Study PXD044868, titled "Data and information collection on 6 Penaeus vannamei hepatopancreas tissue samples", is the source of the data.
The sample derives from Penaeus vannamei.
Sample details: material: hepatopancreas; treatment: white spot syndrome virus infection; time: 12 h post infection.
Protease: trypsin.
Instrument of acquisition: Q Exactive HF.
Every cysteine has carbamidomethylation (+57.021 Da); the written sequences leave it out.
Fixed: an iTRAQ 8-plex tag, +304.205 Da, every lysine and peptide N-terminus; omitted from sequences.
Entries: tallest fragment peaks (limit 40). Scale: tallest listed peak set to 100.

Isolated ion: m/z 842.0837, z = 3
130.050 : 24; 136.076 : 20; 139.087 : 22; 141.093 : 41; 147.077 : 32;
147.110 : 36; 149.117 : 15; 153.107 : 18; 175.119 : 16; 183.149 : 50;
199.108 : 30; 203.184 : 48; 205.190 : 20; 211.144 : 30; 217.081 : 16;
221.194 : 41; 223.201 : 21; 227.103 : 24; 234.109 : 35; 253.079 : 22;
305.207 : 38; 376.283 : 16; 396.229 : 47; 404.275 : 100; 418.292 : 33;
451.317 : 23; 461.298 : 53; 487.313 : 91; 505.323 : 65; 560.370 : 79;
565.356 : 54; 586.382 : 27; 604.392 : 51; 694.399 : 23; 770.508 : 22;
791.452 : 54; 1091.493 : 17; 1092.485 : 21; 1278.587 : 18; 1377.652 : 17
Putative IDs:
- GVVPLMGSEGESTTQGLDDLSQ: low, 60%
Observed mass: 2523.229 Da
What each peak is: 560.370: b3 | 461.298: b2 | 234.109: y2 | 147.077: y1 | 130.050: y1-NH3 | 770.508: b5 | 217.081: y2-NH3